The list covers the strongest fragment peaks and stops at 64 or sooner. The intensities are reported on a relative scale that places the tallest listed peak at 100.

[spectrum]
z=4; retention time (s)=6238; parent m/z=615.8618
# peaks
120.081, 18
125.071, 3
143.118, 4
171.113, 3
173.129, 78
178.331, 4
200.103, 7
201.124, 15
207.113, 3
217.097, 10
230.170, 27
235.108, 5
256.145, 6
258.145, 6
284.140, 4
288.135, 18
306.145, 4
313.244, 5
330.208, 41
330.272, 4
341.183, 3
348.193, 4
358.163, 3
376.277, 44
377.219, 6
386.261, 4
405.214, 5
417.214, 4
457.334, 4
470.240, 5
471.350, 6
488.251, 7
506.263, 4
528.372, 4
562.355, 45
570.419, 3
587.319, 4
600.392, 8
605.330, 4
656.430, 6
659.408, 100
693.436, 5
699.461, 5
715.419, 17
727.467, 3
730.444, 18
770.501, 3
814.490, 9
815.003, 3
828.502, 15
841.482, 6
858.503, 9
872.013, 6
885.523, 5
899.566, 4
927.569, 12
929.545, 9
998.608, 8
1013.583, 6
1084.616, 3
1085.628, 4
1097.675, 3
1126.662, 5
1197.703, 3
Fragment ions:
y1 376.277
y2 562.355
y3 659.408
y3 2+ 330.208
y4 730.444
y5 858.503
y6 929.545
y8 2+ 693.436
y11 2+ 872.013
b2 201.124
b3 348.193
b5 506.263
b6 605.330
y5-NH3 841.482
b4-H2O 417.214
b5-H2O 488.251
b6-H2O 587.319
a2 173.129
internal AV-CO 143.118
internal AV 171.113
internal AQ 200.103
internal FS-CO 207.113
internal FS-H2O 217.097
internal FS 235.108
internal PW-CO 256.145
internal SAV 258.145
internal PW 284.140
internal FSA-H2O 288.135
internal FSA 306.145
internal LDE 358.163
internal FSAV 405.214
internal K[TMT6plex]V 457.334
internal LK[TMT6plex] 471.350
internal K[TMT6plex]VA 528.372
internal LK[TMT6plex]V 570.419
internal ELK[TMT6plex] 600.392
internal K[TMT6plex]VAQ 656.430
internal ELK[TMT6plex]V 699.461
internal DELK[TMT6plex] 715.419
imm(F) 120.081
tag ion 230.170
Hits:
  SIFSAVLDELK[TMT6plex]VAQAPWK[TMT6plex] | 99%
Explained intensity: 82%
Cleavages seen: 12 of 17
From protein: Carbamoyl-phosphate synthase [ammonia], mitochondrial (CPS1, P31327)
Species: Homo sapiens
Measured neutral mass: 2459.418 Da

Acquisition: The analysed material came from Homo sapiens. The sample: material: cultured cells. The peptides result from digestion with trypsin. For these measurements the instrument was Orbitrap Fusion Lumos and fragmentation was done by HCD.